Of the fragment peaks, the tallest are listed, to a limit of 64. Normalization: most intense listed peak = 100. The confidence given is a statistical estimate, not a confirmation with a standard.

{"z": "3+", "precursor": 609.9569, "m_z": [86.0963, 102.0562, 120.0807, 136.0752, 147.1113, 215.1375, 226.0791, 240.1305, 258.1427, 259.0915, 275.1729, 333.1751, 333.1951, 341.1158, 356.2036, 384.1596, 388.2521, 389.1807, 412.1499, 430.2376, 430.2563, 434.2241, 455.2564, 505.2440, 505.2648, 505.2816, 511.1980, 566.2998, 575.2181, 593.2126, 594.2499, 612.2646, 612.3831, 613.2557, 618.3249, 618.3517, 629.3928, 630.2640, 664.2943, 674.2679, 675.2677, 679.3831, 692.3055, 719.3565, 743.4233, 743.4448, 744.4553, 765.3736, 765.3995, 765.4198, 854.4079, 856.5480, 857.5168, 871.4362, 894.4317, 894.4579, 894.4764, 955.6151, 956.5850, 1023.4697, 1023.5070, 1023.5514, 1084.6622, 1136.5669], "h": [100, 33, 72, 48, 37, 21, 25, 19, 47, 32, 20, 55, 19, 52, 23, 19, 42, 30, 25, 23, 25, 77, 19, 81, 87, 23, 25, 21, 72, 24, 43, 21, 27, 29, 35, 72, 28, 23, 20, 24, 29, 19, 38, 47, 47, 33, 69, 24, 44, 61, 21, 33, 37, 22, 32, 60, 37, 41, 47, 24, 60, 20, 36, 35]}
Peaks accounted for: 86.0963 L/I immonium, 505.2648 y5, 434.2241 y4, 120.0807 F immonium, 618.3517 y6, 575.2181 b5-H2O, 765.4198 y7, 894.4579 y8, 1023.5070 y9, 333.1751 y3, 136.0752 Y immonium, 258.1427 y2-H2O, 147.1113 y1, 1136.5669 y10, 618.3249 y11++, 102.0562 a1, 259.0915 b2, 675.2677 b6-NH3, 593.2126 b5, 674.2679 b6-H2O
Best match: EEYNGVIEEFLATGEK
ID confidence: 0.99
Chemical formula: C81H122N18O30; Monoisotopic mass: 1826.8574 Da; Error: -4.7 ppm; Intensity explained: 44%; Protein: Aminopeptidase B (RNPEP, Q9H4A4); Protein's organism: Homo sapiens; Measured neutral mass: 1826.849 Da; Residues the ladder does not order: Y3-G5, G14-E15

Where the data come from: Sample source (organism): Homo sapiens. The proteins were cleaved with trypsin. Spectra from TripleTOF 5600.